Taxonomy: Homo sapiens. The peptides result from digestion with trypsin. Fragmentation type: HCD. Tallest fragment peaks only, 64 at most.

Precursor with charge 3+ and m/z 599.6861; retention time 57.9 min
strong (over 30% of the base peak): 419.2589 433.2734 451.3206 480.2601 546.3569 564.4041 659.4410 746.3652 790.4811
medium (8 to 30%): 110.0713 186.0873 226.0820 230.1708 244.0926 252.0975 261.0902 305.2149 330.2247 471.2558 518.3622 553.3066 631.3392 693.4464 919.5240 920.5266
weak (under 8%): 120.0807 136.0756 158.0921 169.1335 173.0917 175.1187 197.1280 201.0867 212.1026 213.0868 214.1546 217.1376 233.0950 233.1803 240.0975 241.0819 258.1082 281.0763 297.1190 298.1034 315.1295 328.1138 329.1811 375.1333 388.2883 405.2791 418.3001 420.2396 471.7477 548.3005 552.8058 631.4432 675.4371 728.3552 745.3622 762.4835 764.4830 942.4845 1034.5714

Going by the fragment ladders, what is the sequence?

The precursor ion (m/z 599.6861, charge 3+) has a neutral mass of 1796.036 Da.

Series: y; read from: C-terminus; start: water plus a proton (19.018):
y1 451.3206: +432.3028 = K(+304.21)
y2 564.4041: +113.0835 = L/I
y3 693.4464: +129.0423 = E
y4 764.4830: +71.0366 = A
From the last y ion up to MH+: 1032.56 = an unassigned stretch

b ions, from the N-terminus, starting at a proton (1.007):
b1 433.2734: +432.2661 = Q with the terminal +304.21
b2 546.3569: +113.0835 = L/I
b3 659.4410: +113.0841 = L/I
b4 790.4811: +131.0401 = M
b5 919.5240: +129.0429 = E

Between the cleavages of b 919.5240 and y 764.4830, by the precursor mass: 114.04 = N

Matched to [+304.2071]-QILMENAELK[+304.2071], 1796.036 Da calc. Note that the steps do not separate L from I.

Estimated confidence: confident, 99%
Peak identities:
451.3206  y1
564.4041  y2
693.4464  y3
764.4830  y4
433.2734  b1
546.3569  b2
659.4410  b3
790.4811  b4
919.5240  b5
675.4371  y3-H2O
405.2791  a1
518.3622  a2
631.4432  a3
762.4835  a4
158.0921  internal NA-CO
173.0917  internal AE-CO
186.0873  internal NA
201.0867  internal AE
226.0820  internal EN-H2O
233.0950  internal ME-CO
244.0926  internal EN
261.0902  internal ME
297.1190  internal ENA-H2O
315.1295  internal ENA
375.1333  internal MEN
305.2149  intact tag
920.5266  b5 M+1